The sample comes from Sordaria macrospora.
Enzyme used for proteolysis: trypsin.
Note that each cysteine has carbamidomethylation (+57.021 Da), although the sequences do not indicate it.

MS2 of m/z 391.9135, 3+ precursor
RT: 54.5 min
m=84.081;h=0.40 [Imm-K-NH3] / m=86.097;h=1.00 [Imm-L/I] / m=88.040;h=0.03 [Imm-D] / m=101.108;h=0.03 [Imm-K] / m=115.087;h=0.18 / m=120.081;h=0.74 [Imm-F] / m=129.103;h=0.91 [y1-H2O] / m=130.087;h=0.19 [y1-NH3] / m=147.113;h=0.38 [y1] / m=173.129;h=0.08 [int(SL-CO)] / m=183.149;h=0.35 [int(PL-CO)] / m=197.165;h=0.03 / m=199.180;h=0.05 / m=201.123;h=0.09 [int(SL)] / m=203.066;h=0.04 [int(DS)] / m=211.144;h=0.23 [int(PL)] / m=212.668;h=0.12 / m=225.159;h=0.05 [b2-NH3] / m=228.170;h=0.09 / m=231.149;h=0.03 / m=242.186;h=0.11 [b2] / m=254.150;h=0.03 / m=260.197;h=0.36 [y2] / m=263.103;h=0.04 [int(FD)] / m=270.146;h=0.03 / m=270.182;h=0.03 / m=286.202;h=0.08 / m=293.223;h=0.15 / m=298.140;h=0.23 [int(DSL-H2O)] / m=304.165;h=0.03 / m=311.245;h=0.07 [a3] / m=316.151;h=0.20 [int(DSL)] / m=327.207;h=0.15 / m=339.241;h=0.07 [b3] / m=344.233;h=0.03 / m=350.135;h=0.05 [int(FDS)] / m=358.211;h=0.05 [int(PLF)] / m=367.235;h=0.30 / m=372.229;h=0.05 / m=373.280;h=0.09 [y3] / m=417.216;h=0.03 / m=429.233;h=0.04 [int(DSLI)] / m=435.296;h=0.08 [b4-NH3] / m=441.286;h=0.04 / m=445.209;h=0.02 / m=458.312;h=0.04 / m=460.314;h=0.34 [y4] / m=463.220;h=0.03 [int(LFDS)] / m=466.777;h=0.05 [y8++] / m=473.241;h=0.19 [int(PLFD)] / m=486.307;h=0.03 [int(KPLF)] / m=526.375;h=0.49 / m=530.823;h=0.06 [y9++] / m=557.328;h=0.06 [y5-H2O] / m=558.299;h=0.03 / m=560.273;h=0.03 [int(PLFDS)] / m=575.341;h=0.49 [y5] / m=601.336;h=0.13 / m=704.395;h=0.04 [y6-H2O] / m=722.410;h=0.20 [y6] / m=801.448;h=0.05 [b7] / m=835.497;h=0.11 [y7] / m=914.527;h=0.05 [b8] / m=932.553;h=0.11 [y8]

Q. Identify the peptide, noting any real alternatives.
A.
  LKPLFDSLIK	99%

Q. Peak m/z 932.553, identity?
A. The signal at m/z 932.553 corresponds to y8, namely the last 8 residues (PLFDSLIK), charge 1+.

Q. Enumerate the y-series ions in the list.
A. y1, y2, y3, y4, y5, y6, y7, y8 and y9.

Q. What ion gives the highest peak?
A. m/z 86.097 represents Imm-L/I, namely the immonium ion of leucine or isoleucine.